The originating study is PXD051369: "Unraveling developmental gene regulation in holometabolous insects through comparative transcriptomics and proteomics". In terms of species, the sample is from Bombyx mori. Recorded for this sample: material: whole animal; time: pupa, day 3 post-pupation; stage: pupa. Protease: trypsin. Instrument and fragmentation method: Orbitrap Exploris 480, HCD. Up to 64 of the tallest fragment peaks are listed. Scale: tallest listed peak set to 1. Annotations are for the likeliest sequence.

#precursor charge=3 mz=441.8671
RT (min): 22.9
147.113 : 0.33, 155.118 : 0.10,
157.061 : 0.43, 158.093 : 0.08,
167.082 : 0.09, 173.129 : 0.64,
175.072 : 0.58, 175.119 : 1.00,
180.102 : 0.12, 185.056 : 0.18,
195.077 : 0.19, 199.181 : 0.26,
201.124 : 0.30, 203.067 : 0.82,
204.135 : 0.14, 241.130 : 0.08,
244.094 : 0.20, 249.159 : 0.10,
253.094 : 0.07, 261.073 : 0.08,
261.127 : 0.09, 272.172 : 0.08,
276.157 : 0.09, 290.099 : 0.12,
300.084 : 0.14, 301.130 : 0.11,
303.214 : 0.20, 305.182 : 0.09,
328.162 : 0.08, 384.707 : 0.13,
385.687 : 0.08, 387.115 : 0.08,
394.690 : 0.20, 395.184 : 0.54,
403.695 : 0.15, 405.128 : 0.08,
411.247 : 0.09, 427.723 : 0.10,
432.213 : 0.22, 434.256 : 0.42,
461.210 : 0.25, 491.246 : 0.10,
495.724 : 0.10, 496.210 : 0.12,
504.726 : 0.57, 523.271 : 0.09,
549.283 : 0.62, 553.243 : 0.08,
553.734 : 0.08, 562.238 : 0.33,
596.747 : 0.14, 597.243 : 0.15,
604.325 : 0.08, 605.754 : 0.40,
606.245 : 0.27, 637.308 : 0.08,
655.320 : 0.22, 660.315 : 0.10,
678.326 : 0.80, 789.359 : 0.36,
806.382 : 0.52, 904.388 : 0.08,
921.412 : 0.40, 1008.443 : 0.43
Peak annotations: 158.093 y_1-NH3 | 173.129 a_2 | 175.072 int SD-CO | 175.119 y_1 | 185.056 int SD-H2O | 201.124 b_2 | 203.067 int SD | 244.094 int DQ | 290.099 int SDS | 303.214 y_2 | 394.690 y_6-H2O++ | 395.184 y_6-NH3++ | 403.695 y_6++ | 405.128 int SDSD | 434.256 y_3 | 461.210 y_7++ | 495.724 y_8-H2O++ | 496.210 y_8-NH3++ | 504.726 y_8++ | 549.283 y_4 | 562.238 y_9++ | 596.747 y_10-H2O++ | 597.243 y_10-NH3++ | 605.754 y_10++ | 660.315 y_5-H2O | 678.326 y_5 | 789.359 y_6-NH3 | 806.382 y_6 | 904.388 y_7-NH3 | 921.412 y_7 | 1008.443 y_8
Sequence: LSDSDQEDMKR
How sure: 99%
Theoretical neutral mass: 1322.5772 Da | Precursor error: +1.7 ppm | Share of listed intensity explained: 71% | Backbone bonds with an ion: 10 of 10 | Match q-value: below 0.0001 | From protein: Bifunctional purine biosynthesis protein ATIC (A0A8R2HNV9)